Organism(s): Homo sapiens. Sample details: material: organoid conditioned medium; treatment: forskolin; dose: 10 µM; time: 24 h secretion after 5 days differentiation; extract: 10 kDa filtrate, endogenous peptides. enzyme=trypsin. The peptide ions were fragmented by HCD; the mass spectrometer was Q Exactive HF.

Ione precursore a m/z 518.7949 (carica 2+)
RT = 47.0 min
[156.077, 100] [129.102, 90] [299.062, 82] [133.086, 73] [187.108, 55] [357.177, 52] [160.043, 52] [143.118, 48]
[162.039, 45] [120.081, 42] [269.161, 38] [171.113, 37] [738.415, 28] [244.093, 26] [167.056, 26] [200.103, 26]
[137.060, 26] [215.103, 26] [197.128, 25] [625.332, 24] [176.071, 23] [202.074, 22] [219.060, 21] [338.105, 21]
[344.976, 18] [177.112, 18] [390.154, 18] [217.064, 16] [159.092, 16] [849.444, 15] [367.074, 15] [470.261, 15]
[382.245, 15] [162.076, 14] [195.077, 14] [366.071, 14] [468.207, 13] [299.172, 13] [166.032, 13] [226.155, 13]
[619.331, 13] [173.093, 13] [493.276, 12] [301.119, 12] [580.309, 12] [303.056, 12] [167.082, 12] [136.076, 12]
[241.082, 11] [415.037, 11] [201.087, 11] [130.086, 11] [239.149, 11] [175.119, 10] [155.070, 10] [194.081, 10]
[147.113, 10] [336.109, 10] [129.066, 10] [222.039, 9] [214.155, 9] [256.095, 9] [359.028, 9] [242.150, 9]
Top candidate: VAQLDQLLH (0.99)
Chemical formula: C46H77N13O14; Explained intensity: 26%; Taxon: Homo sapiens; Neutral mass: 1035.575 Da; Cleavage: one end was not made by the enzyme; Residues whose order the peaks leave open: V1-A2, D5-Q6
Explained peaks: 143.12: a2, 156.08: y1, 171.11: b2, 269.16: y2, 299.17: b3, 357.18: internal QLD, 382.25: y3, 470.26: internal LDQL, 493.28: y4-NH3, 625.33: y5, 738.42: y6, 849.44: y7-NH3